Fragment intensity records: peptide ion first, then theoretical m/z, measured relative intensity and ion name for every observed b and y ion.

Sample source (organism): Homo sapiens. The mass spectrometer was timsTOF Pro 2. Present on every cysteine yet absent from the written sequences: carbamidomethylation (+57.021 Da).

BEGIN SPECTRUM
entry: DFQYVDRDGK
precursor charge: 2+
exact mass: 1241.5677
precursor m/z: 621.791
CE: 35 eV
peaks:
- 263.103;100 (b2)
- 475.262;47 (y4)
- 554.225;97 (b4)
- 590.289;72 (y5)
- 689.358;75 (y6)
- 852.421;80 (y7)
- 924.421;11 (b7)
- 980.480;38 (y8)
- 1039.448;63 (b8)
END SPECTRUM

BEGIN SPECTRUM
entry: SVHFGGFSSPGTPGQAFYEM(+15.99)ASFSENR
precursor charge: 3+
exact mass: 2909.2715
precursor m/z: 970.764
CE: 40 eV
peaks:
- 324.167;78 (b3)
- 418.204;43 (y3)
- 471.235;65 (b4)
- 502.235;77 (b10 2+)
- 505.237;85 (y4)
- 581.270;12 (b12 2+)
- 585.278;67 (b6)
- 625.261;47 (y10 2+)
- 629.796;100 (b13 2+)
- 652.305;36 (y5)
- 658.307;66 (b14 2+)
- 698.796;77 (y11 2+)
- 722.336;72 (b15 2+)
- 732.346;52 (b7)
- 734.314;85 (y12 2+)
- 739.337;96 (y6)
- 757.855;100 (b16 2+)
- 798.343;50 (y13 2+)
- 810.374;64 (y7)
- 819.378;67 (b8)
- 826.854;54 (y14 2+)
- 831.389;86 (b17 2+)
- 875.380;53 (y15 2+)
- 906.410;35 (b9)
- 912.921;60 (b18 2+)
- 925.904;49 (y16 2+)
- 954.415;88 (y17 2+)
- 957.409;68 (y8)
- 977.442;65 (b19 2+)
- 1002.941;53 (y18 2+)
- 1003.463;47 (b10)
- 1046.458;54 (y19 2+)
- 1050.960;86 (b20 2+)
- 1060.485;41 (b11)
- 1086.452;33 (y9)
- 1086.478;42 (b21 2+)
- 1161.532;60 (b12)
- 1203.528;54 (b23 2+)
- 1220.529;36 (y23 2+)
- 1247.044;30 (b24 2+)
- 1249.515;58 (y10)
- 1315.607;31 (b14)
- 1368.587;63 (b26 2+)
- 1396.584;9 (y11)
- 1443.665;43 (b15)
- 1467.621;63 (y12)
- 1514.702;25 (b16)
- 1652.701;39 (y14)
- 1661.771;42 (b17)
END SPECTRUM

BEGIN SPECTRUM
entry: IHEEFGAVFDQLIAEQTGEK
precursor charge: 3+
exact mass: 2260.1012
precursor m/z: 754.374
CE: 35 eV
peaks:
- 276.155;63 (y2)
- 380.193;45 (b3)
- 392.685;66 (b7 2+)
- 434.225;6 (y4)
- 438.227;100 (y8 2+)
- 442.219;61 (b8 2+)
- 509.235;42 (b4)
- 515.753;63 (b9 2+)
- 562.283;44 (y5)
- 573.267;64 (b10 2+)
- 637.296;98 (b11 2+)
- 656.304;54 (b5)
- 691.326;61 (y6)
- 693.838;64 (b12 2+)
- 713.325;31 (b6)
- 750.380;65 (b13 2+)
- 762.363;58 (y7)
- 784.362;46 (b7)
- 850.420;56 (b15 2+)
- 875.447;65 (y8)
- 883.431;86 (b8)
- 988.531;52 (y9)
- 1030.499;22 (b9)
- 1074.516;57 (y19 2+)
- 1116.589;25 (y10)
- 1145.526;45 (b10)
- 1273.585;16 (b11)
- 1378.685;6 (y12)
- 1386.669;34 (b12)
- 1699.833;39 (b15)
END SPECTRUM

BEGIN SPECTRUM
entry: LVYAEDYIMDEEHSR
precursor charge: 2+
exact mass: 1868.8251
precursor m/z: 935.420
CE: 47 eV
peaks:
- 576.303;100 (b5)
- 691.330;31 (b6)
- 772.322;24 (y6)
- 903.362;49 (y7)
- 967.477;76 (b8)
- 1016.447;46 (y8)
- 1179.510;38 (y9)
- 1494.617;42 (y12)
END SPECTRUM

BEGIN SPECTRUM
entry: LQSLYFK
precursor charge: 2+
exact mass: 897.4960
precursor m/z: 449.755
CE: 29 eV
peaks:
- 242.150;52 (b2)
- 294.181;41 (y2)
- 329.182;40 (b3)
- 457.245;56 (y3)
- 570.329;60 (y4)
- 657.361;74 (y5)
- 785.419;100 (y6)
END SPECTRUM

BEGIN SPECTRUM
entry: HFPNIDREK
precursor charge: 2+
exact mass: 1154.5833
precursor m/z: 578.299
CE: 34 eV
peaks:
- 285.135;64 (b2)
- 432.257;34 (y3)
- 496.230;26 (b4)
- 547.283;20 (y4)
- 660.367;32 (y5)
- 774.410;39 (y6)
- 871.463;100 (y7)
- 1018.532;12 (y8)
END SPECTRUM

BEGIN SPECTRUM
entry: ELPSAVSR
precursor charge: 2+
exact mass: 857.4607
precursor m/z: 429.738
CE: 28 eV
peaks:
- 262.151;47 (y2)
- 361.219;50 (y3)
- 432.257;60 (y4)
- 519.289;64 (y5)
- 597.324;61 (b6)
- 616.341;100 (y6)
END SPECTRUM

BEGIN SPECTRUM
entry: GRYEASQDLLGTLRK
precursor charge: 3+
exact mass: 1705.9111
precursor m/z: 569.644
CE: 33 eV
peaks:
- 259.176;53 (y4 2+)
- 396.685;37 (b7 2+)
- 416.298;41 (y3)
- 454.199;32 (b8 2+)
- 458.285;51 (y8 2+)
- 506.236;32 (b4)
- 510.741;75 (b9 2+)
- 517.346;23 (y4)
- 574.367;100 (y5)
- 577.273;62 (b5)
- 664.305;26 (b6)
- 687.451;77 (y6)
- 747.402;49 (y13 2+)
- 792.363;49 (b7)
- 800.535;29 (y7)
- 825.452;19 (y14 2+)
- 907.390;89 (b8)
- 915.562;56 (y8)
- 1020.474;39 (b9)
- 1133.559;18 (b10)
END SPECTRUM

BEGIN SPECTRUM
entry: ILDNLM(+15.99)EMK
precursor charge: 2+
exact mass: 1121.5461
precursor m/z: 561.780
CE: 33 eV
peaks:
- 227.175;100 (b2)
- 456.245;56 (b4)
- 554.231;50 (y4)
- 569.329;80 (b5)
- 667.315;47 (y5)
- 781.358;20 (y6)
- 845.407;42 (b7)
- 896.385;96 (y7)
- 1009.469;45 (y8)
END SPECTRUM

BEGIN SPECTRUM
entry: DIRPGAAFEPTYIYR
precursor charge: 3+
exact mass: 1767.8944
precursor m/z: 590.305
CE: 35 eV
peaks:
- 305.669;30 (b6 2+)
- 338.182;36 (y2)
- 451.266;23 (y3)
- 539.294;39 (b5)
- 610.331;19 (b6)
- 614.330;23 (y4)
- 681.368;100 (b7)
- 715.377;43 (y5)
- 716.367;19 (b13 2+)
- 812.430;37 (y6)
- 828.436;11 (b8)
- 941.473;22 (y7)
- 957.479;16 (b9)
- 1088.541;20 (y8)
END SPECTRUM

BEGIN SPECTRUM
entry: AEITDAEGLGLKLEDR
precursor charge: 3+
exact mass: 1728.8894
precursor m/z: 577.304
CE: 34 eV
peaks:
- 290.146;66 (y2)
- 500.793;57 (y9 2+)
- 532.273;39 (y4)
- 565.314;41 (y10 2+)
- 600.833;61 (y11 2+)
- 658.346;48 (y12 2+)
- 660.367;80 (y5)
- 708.870;100 (y13 2+)
- 765.412;52 (y14 2+)
- 778.396;52 (b15 2+)
- 830.473;63 (y7)
- 943.557;48 (y8)
- 1000.579;50 (y9)
- 1070.536;34 (b11)
- 1129.621;22 (y10)
- 1200.658;33 (y11)
- 1315.685;39 (y12)
END SPECTRUM

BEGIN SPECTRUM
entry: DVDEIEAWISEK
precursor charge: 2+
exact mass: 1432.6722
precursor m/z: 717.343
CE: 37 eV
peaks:
- 330.130;12 (b3)
- 363.187;42 (y3)
- 459.172;79 (b4)
- 476.271;57 (y4)
- 572.256;25 (b5)
- 662.351;88 (y5)
- 701.299;38 (b6)
- 733.388;73 (y6)
- 772.336;31 (b7)
- 862.430;100 (y7)
- 975.515;64 (y8)
- 1071.499;26 (b9)
- 1104.557;13 (y9)
- 1158.531;5 (b10)
- 1219.584;86 (y10)
END SPECTRUM

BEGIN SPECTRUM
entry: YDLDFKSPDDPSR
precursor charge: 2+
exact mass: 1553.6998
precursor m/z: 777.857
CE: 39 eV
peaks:
- 262.151;9 (y2)
- 279.098;27 (b2)
- 359.204;100 (y3)
- 392.182;8 (b3)
- 474.231;20 (y4)
- 507.209;38 (b4)
- 589.258;16 (y5)
- 654.277;36 (b5)
- 686.310;64 (y6)
- 773.342;58 (y7)
- 782.372;25 (b6)
- 869.404;43 (b7)
- 901.437;30 (y8)
- 966.457;14 (b8)
- 1048.506;29 (y9)
- 1081.484;18 (b9)
- 1163.533;9 (y10)
- 1196.511;24 (b10)
- 1276.617;5 (y11)
- 1293.563;3 (b11)
- 1380.595;11 (b12)
END SPECTRUM